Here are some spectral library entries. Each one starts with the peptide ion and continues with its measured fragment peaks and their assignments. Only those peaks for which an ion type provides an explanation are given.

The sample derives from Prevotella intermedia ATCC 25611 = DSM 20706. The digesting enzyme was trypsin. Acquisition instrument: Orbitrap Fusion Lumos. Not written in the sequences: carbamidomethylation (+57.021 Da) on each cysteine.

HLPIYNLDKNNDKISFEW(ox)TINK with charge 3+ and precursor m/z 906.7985
(110.071, 263) [Imm-H]
(129.102, 104) [y(1)-H2O]
(136.076, 39) [Imm-Y]
(183.149, 108) [internal LP-CO]
(211.144, 68) [internal LP]
(223.155, 999) [a(2)]
(244.130, 55) [y(2)-NH3]
(251.150, 793) [b(2)]
(261.156, 119) [y(2)]
(374.208, 39) [internal PIY]
(374.240, 62) [y(3)]
(475.289, 37) [y(4)]
(488.250, 82) [internal PIYN]
(566.221, 37) [internal SFEW(ox)]
(601.331, 51) [internal PIYNL]
(659.351, 128) [y(5)-H2O]
(677.363, 34) [y(5)]
(716.362, 88) [internal PIYNLD]
(953.468, 31) [y(7)]
(1040.508, 133) [y(8)]
(1129.563, 41) [y(18)++]
(1153.583, 72) [y(9)]
(1225.618, 36) [y(20)-H2O++]
(1226.122, 99) [y(20)-NH3++]
(1234.624, 180) [y(20)++]
(1281.673, 39) [y(10)]
(1396.718, 27) [y(11)]
Conf.: good

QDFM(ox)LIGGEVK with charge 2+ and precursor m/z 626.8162
(120.080, 482) [Imm-F]
(129.102, 369) [y(1)-H2O]
(130.086, 410) [y(1)-NH3]
(147.113, 664) [y(1)]
(244.093, 474) [b(2)]
(246.182, 486) [y(2)]
(374.136, 343) [b(3)-NH3]
(489.268, 999) [y(5)]
(521.173, 550) [b(4)-NH3]
(602.351, 503) [y(6)]
(715.436, 540) [y(7)]
(862.470, 289) [y(8)]
Conf.: firm

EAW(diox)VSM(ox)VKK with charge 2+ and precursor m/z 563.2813
(129.102, 650) [y(1)-H2O]
(130.086, 171) [y(1)-NH3]
(147.112, 477) [y(1)]
(173.091, 342) [a(2)]
(183.076, 325) [b(2)-H2O]
(201.086, 123) [b(2)]
(275.207, 290) [y(2)]
(334.142, 206) [internal VSM(ox)]
(401.145, 879) [b(3)-H2O]
(419.156, 234) [b(3)]
(500.214, 126) [b(4)-H2O]
(521.311, 118) [y(4)]
(544.345, 575) [y(5)-CH4SO]
(554.278, 516) [precursor-H2O++]
(608.343, 999) [y(5)]
(643.413, 328) [y(6)-CH4SO]
(707.411, 497) [y(6)]
(861.482, 132) [y(7)-CH4SO]
(925.481, 182) [y(7)]
Conf.: good